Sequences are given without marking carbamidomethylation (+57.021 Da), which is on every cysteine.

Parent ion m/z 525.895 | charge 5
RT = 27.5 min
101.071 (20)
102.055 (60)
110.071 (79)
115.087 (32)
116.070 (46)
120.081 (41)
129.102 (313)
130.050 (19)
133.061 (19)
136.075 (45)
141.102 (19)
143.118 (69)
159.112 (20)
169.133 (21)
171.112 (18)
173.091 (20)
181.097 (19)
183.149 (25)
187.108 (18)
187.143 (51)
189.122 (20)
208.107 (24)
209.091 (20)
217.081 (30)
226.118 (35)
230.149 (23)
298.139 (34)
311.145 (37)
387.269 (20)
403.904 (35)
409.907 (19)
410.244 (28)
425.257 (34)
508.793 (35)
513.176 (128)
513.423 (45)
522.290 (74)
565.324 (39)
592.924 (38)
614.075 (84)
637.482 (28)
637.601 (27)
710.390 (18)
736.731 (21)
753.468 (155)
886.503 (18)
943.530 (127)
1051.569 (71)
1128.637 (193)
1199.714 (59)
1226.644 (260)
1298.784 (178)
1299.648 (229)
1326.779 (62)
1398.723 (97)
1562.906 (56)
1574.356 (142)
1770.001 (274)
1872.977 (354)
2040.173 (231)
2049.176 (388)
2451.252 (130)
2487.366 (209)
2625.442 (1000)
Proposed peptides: {"TTTRRIVDGKVVSETNDTKVLRH": 0.90}
Modifications: none
Formula: C110H193N37O37
Monoisotopic mass: 2624.4358 Da
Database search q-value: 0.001
Residues the ladder does not order: T1-D8, G9-K10, S13-D17, T18-K19, L21-H23
Fragment assignments: 102.055: immonium E | 110.071: immonium H | 409.907: b11+++ | 410.244: b11+++ iso1 | 425.257: y3+ | 522.290: p-H2O^5 | 753.468: y6+ | 943.530: b8+ | 1051.569: b19++ | 1128.637: b10+ | 1298.784: a12+ | 1299.648: y11+ | 1326.779: b12+ | 1398.723: y12+ | 1872.977: b17+

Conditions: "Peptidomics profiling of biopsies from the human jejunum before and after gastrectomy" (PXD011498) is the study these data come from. The sample was taken from Homo sapiens. Experimental condition: material: jejunum biopsy tissue; extract: peptides, guanidine HCl homogenate, acetonitrile precipitation, HLB solid phase extraction, reduced and alkylated. The analysis was done without digesting the sample with a protease. The experiment used Q Exactive as its mass spectrometer.